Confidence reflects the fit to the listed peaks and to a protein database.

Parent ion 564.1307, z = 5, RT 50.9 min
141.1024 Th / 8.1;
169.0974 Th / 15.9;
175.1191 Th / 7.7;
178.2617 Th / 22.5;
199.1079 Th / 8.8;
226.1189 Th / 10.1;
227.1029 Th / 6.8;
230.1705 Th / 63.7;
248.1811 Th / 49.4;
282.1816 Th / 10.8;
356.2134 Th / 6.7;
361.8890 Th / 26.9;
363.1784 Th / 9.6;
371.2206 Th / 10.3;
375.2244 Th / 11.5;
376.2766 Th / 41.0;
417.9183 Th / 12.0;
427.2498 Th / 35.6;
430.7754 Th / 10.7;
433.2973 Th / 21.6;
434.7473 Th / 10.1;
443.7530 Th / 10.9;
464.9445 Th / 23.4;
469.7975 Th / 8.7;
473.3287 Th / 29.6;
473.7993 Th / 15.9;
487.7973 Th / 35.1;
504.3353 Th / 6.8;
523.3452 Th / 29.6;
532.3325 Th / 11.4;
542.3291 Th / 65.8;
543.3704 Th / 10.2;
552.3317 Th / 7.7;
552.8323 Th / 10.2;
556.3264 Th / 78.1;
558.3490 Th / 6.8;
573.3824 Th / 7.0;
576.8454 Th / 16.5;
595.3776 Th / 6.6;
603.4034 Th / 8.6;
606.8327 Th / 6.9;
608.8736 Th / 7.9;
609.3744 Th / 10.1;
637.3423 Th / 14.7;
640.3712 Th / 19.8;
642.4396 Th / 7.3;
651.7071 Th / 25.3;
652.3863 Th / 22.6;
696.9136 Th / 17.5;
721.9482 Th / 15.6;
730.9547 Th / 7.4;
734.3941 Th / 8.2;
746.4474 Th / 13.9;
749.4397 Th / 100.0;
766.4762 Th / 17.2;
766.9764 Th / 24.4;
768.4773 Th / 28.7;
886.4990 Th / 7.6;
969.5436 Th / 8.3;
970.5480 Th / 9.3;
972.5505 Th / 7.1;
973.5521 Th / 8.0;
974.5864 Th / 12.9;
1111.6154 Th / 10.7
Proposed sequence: (+229.16)-K(+229.16)LC(+57.02)NHPALVLTPQHPEFK(+229.16)
Assignment confidence: 99%
Modified residues: a TMT 6/10/11-plex tag on the N-terminus, a TMT 6/10/11-plex tag on K1, carbamidomethylation on C3 and a TMT 6/10/11-plex tag on K18
Elemental formula: C121[13C]12H213N30[15N]3O31S
Precursor mass error: +1.1 ppm
Matched intensity: 54%
Bond coverage: 13 of 17
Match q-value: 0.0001
Observed mass: 2815.617 Da
Order not shown by the fragments: K1-C3, P6-A7, P12-Q13
Matched peaks:
141.1024 → int(PA-CO)
169.0974 → int(PA)
199.1079 → int(TP)
226.1189 → int(PQ)
227.1029 → int(PE)
230.1705 → cleaved tag
282.1816 → int(PAL)
363.1784 → int(PQH)
371.2206 → b5+++
375.2244 → y4++
376.2766 → y1+
427.2498 → b7+++
430.7754 → b3++
434.7473 → y5-H2O++
443.7530 → y5++
464.9445 → b8+++
487.7973 → b4++
523.3452 → y2+
556.3264 → b5++
595.3776 → int(PALVLT)
606.8327 → y8++
640.3712 → b7++
652.3863 → y3+
696.9136 → b8++
746.4474 → b9++
749.4397 → y4+
886.4990 → y5+
974.5864 → b4+
1111.6154 → y7+

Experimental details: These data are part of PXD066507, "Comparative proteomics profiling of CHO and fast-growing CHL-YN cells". The sample analysed here came from Cricetulus griseus. Conditions of this sample: tmt channels: CHO-K1-IgG cells, CHL-YN-IgG cells, lung tissue (triplicates); fraction: 24. The proteins were cleaved with trypsin. Acquired on Orbitrap Fusion Lumos with HCD.